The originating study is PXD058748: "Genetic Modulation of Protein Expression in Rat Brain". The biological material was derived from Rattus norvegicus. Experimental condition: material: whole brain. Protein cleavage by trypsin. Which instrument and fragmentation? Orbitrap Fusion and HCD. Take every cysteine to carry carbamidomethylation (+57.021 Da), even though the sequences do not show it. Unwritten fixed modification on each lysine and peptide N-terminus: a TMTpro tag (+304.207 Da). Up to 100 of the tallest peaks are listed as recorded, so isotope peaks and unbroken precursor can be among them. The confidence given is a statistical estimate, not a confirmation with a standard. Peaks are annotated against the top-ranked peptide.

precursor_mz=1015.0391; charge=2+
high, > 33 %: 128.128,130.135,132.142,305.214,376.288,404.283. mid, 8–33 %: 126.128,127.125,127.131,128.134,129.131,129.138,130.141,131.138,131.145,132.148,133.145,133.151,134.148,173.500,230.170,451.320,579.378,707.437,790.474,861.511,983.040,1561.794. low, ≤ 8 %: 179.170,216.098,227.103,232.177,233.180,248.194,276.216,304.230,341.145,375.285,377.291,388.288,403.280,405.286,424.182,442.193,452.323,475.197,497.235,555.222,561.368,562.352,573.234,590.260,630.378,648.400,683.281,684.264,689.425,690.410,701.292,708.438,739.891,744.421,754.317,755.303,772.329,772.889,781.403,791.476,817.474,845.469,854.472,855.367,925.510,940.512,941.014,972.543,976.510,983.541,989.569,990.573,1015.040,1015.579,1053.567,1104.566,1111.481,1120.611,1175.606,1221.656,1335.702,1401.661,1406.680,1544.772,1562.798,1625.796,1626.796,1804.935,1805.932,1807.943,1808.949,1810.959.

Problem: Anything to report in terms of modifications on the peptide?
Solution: Yes, it bears oxidation on M9.

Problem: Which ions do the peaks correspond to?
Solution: 451.320 y1, 579.378 y2, 707.437 y3, 854.472 y4, 925.510 y5, 1053.567 y6, 1625.796 y11, 404.283 b1, 630.378 b3, 744.421 b4, 845.469 b5, 976.510 b6, 1104.566 b7, 1175.606 b8, 561.368 y2-H2O, 562.352 y2-NH3, 689.425 y3-H2O, 690.410 y3-NH3, 790.474 y4-CH4SO, 861.511 y5-CH4SO, 989.569 y6-CH4SO, 1120.611 y7-CH4SO, 1221.656 y8-CH4SO, 1335.702 y9-CH4SO, 1561.794 y11-CH4SO, 376.288 a1, 817.474 a5, 983.040 precursor-CH4SO(2+), 1015.040 precursor(2+), 216.098 int NT, 227.103 int PE, 341.145 int PEN, 442.193 int PENT, 475.197 int NTMQ, 573.234 int PENTM, 701.292 int PENTMQ, 305.214 cleaved tag, 126.128 tag reporter, 127.125 tag reporter, 127.131 tag reporter, 128.128 tag reporter, 128.134 tag reporter, 129.131 tag reporter, 129.138 tag reporter, 130.135 tag reporter, 130.141 tag reporter, 131.138 tag reporter, 131.145 tag reporter, 132.142 tag reporter, 132.148 tag reporter, 133.145 tag reporter, 133.151 tag reporter, 134.148 tag reporter, 377.291 a1 isotope, 405.286 b1 isotope, 452.323 y1 isotope, 708.438 y3 isotope, 791.476 y4-CH4SO isotope, 983.541 precursor-CH4SO(2+) isotope, 990.573 y6-CH4SO isotope, 1562.798 y11-CH4SO isotope, 1626.796 y11 isotope

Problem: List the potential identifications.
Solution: VPENTMQAM(+15.99)QQK (confident, 99%)

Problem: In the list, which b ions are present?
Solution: b1, b3, b4, b5, b6, b7 and b8.

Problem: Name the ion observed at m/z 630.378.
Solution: The peak at m/z 630.378 is assigned to b3, which represents the first 3 residues (VPE), charge 1+.

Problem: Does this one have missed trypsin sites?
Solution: None were missed.

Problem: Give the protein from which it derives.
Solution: Alpha-actinin-1 (Actn1, Q9Z1P2), residues 301 to 312; the same sequence is also encoded elsewhere (other genes: 1).